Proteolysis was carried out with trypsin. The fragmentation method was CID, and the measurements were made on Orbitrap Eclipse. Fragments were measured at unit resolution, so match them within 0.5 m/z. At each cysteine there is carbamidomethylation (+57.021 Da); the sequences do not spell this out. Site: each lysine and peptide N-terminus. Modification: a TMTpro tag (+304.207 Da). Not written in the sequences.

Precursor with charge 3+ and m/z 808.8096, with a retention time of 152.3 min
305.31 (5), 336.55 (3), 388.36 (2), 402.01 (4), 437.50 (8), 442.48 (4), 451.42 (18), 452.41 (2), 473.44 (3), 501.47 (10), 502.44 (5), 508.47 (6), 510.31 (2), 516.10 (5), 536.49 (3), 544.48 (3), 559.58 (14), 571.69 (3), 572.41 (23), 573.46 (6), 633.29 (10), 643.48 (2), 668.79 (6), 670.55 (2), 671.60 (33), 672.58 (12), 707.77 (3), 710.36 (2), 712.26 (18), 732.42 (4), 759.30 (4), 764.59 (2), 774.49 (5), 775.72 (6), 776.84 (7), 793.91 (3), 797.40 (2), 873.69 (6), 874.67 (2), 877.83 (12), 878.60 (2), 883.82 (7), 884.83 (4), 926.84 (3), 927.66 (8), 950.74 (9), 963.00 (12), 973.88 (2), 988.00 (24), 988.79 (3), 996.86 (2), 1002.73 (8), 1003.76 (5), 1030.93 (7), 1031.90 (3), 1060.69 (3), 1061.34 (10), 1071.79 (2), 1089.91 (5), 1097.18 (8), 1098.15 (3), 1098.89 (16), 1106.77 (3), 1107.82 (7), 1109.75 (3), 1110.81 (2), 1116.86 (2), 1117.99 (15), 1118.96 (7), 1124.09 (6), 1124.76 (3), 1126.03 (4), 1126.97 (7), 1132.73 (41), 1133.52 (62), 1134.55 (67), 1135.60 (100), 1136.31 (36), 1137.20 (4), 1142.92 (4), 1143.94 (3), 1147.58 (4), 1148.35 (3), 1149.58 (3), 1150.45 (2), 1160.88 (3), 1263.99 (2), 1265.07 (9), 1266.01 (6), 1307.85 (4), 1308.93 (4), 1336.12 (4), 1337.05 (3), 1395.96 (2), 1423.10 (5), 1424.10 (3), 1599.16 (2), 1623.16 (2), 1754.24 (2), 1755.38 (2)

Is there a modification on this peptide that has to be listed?
No, none to report.

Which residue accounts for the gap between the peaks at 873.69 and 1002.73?
A difference of 129.04 is observed; it matches glutamate (E), residue mass 129.04.

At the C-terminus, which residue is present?
K, lysine.

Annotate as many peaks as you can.
451.42	y1
883.82	y2
442.48	y2^2
1030.93	y3
516.10	y3^2
1117.99	y4
559.58	y4^2
1265.07	y5
633.29	y5^2
1336.12	y6
1423.10	y7
712.26	y7^2
776.84	y8^2
1623.16	y9
1754.24	y10
877.83	y10^2
963.00	y12^2
501.47	b2
572.41	b3
671.60	b4
873.69	b6
437.50	b6^2
1002.73	b7
1160.88	b9
1307.85	b10
988.00	b13^2
473.44	a2
544.48	a3
1132.73	a9
452.41	y1+i
573.46	b3+i
672.58	b4+i
874.67	b6+i
884.83	y2+i
1003.76	b7+i
1031.90	y3+i
1118.96	y4+i
1266.01	y5+i
1308.93	b10+i
1337.05	y6+i
1424.10	y7+i
1755.38	y10+i

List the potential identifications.
PVAVMAESAFSFKK
Estimated probability: 99%

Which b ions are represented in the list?
b2, b3, b4, b6, b7, b9, b10 and b13.

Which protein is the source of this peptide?
COP9 signalosome complex subunit 8 (COPS8, Q99627), residues 2 to 15.